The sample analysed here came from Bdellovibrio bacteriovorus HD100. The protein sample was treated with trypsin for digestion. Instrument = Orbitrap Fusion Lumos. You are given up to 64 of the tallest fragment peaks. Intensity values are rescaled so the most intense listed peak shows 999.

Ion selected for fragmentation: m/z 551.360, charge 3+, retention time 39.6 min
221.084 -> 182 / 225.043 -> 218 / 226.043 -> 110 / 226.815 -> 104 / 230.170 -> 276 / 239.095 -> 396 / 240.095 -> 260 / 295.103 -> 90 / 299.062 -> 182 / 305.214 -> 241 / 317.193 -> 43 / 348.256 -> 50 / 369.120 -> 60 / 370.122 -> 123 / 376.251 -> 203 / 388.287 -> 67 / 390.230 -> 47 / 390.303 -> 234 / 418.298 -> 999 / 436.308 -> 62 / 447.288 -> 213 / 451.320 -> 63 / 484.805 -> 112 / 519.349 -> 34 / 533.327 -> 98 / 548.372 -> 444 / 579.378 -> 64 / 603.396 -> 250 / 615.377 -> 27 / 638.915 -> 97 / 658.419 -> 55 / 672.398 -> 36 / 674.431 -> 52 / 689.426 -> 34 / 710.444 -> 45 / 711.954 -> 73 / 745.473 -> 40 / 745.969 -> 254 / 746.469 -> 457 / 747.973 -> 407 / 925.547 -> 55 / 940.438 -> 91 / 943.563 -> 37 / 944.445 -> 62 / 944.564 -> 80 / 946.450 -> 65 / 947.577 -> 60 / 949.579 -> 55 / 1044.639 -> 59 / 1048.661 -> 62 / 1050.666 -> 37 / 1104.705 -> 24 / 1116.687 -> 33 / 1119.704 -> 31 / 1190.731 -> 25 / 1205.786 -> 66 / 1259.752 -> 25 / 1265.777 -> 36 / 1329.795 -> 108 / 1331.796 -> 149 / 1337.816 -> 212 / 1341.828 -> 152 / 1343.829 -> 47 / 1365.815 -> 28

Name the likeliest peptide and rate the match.
- [TMTpro]-AAPAGK[TMTpro]PK[TMTpro] (almost certain)

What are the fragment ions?
m/z 305.214: intact tag
m/z 348.256: a1
m/z 376.251: b1
m/z 447.288: b2
m/z 451.320: y1
m/z 519.349: y4++
m/z 548.372: y2
m/z 603.396: y6++
m/z 615.377: b4
m/z 638.915: y7++
m/z 672.398: b5
m/z 1104.705: b6
m/z 1205.786: y6

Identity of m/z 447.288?
The ion observed at m/z 447.288 is b2. It represents the first 2 residues (AA), charge 1+.

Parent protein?
ATP-dependent RNA helicase (rhlE, Q6MQY6), residues 436 to 443.

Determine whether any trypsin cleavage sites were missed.
No, none.

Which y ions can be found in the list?
y1, y2, y4, y6 and y7.